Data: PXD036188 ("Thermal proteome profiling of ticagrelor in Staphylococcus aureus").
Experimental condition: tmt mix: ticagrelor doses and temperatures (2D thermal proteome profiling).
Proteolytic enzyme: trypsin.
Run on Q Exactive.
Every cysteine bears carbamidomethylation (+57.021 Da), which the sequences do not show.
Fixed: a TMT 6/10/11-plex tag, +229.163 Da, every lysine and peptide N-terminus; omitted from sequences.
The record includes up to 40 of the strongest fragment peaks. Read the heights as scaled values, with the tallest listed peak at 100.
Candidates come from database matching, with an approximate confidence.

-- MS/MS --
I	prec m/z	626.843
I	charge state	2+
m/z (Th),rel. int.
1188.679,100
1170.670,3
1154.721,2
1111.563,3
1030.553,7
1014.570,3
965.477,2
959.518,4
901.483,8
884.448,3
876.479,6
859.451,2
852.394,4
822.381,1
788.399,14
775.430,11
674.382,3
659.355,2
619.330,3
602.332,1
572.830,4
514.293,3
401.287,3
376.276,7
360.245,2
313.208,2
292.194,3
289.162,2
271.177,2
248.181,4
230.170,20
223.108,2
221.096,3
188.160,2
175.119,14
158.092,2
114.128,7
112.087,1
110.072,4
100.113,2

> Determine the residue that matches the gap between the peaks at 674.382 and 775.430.
Subtraction gives 101.048, which matches the residue mass of threonine (T) (101.048).

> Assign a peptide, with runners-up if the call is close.
M[Oxidation]TTSGEIIR
Chance of being right: 0.99
Also possible: none

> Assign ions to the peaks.
112.087 immonium R-17 | 158.092 y1-17 | 175.119 y1 | 230.170 whole tag | 271.177 y2-17 | 401.287 y3 | 602.332 b4-64 | 659.355 b5-64 | 674.382 y6 | 775.430 y7 | 788.399 b6-64 | 852.394 b6 | 859.451 y8-17 | 876.479 y8 | 901.483 b7-64 | 965.477 b7 | 1014.570 b8-64